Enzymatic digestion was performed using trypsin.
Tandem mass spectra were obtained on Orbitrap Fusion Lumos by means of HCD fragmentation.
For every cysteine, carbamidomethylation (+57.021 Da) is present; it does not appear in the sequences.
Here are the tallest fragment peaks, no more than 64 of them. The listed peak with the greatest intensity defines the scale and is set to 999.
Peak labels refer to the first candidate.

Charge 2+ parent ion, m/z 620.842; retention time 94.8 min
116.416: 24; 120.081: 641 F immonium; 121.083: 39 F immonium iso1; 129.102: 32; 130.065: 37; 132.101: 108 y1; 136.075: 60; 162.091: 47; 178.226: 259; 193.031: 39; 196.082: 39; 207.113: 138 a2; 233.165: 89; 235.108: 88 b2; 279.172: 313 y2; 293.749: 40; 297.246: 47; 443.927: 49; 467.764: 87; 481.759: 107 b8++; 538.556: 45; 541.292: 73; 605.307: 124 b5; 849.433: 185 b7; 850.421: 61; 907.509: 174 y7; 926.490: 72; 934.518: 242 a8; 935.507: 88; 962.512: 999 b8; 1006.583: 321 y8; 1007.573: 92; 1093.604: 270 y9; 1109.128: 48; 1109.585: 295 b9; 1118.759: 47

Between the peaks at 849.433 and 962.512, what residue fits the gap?
The peaks are 113.079 apart, matching leucine or isoleucine (L/I) with residue mass 113.084.

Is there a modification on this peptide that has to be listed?
None to report.

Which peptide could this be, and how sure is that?
#1 FSVDRPFLFL | very high

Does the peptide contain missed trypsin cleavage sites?
None present.